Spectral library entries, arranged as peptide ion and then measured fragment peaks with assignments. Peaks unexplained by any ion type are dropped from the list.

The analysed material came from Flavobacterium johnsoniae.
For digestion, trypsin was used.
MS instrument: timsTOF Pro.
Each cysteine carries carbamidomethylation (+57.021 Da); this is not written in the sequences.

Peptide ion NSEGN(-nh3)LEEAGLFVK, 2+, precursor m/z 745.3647
314.101	141 <b3-NH3>
331.125	91 <b3>
388.151	65 <b4>
393.250	348 <y3>
457.170	96 <a5>
468.138	164 <b5-NH3>
485.164	142 <b5>
563.356	511 <y5>
580.234	72 <b6-H2O>
581.222	250 <b6-NH3>
598.245	202 <b6>
634.393	694 <y6>
727.291	115 <b7>
736.359	142 <precursor-H2O 2+>
763.435	823 <y7>
839.312	62 <b8-NH3>
856.339	111 <b8>
892.478	1000 <y8>
1005.557	255 <y9>
1159.602	394 <y11>
1270.644	138 <y12-H2O>
1288.645	455 <y12>
1375.682	318 <y13>
Probability correct: 0.90

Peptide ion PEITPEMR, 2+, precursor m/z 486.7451
199.104	11 <a2>
227.102	76 <b2>
306.160	69 <y2>
340.185	72 <b3>
413.236	19 <a4>
423.220	19 <b4-H2O>
435.205	27 <y3>
441.234	70 <b4>
515.230	124 <y4-NH3>
532.254	451 <y4>
633.303	572 <y5>
649.319	10 <b6-H2O>
728.381	12 <y6-H2O>
729.364	56 <y6-NH3>
746.388	1000 <y6>
857.421	83 <y7-H2O>
875.428	711 <y7>
Probability correct: 0.99

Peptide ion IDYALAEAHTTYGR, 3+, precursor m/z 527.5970
229.122	127 <b2>
314.171	68 <internal-LAE>
348.190	69 <internal-YAL>
350.136	103 <internal-DYA>
358.672	31 <y6-H2O 2+>
392.182	137 <b3>
403.203	46 <y7 2+>
463.224	33 <b4>
494.241	82 <y9-H2O 2+>
496.250	252 <y4>
534.261	55 <b10-H2O 2+>
579.289	47 <y5-H2O>
586.295	35 <y11-H2O 2+>
597.298	414 <y5>
667.829	121 <y12-H2O 2+>
725.339	30 <y13-H2O 2+>
734.368	78 <y6>
805.398	405 <y7>
916.431	61 <y8-H2O>
934.439	689 <y8>
988.465	43 <y9-NH3>
1005.477	782 <y9>
1100.528	201 <y10-H2O>
1118.546	1000 <y10>
1189.589	900 <y11>
1352.664	624 <y12>
Probability correct: 0.99

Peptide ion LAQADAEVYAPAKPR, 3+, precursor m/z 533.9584
401.730	48 <y7 2+>
471.301	113 <y4>
515.792	106 <y9 2+>
568.358	1000 <y5>
639.393	543 <y6>
644.340	292 <y12 2+>
682.298	50 <b7-NH3>
798.391	106 <b8>
802.460	533 <y7>
901.531	341 <y8>
1030.575	91 <y9>
1101.618	245 <y10>
1216.644	181 <y11>
1397.714	245 <y13-H2O>
1415.723	245 <y13>
1486.768	315 <y14>
Probability correct: 0.99

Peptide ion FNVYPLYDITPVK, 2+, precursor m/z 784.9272
262.116	234 <b2>
343.231	65 <y3>
361.187	357 <b3>
377.184	56 <internal-NVY>
444.284	35 <y4>
496.255	57 <a4>
507.228	21 <b4-NH3>
524.252	105 <b4>
557.369	22 <y5>
602.320	21 <internal-PLYDI>
621.310	21 <b5>
672.393	55 <y6>
703.372	70 <internal-PLYDIT>
776.418	60 <precursor-NH3 2+>
835.458	104 <y7>
994.480	24 <b8-H2O>
1027.580	14 <y9-H2O>
1045.594	1000 <y9>
1208.663	159 <y10>
1307.730	31 <y11>
Probability correct: 0.99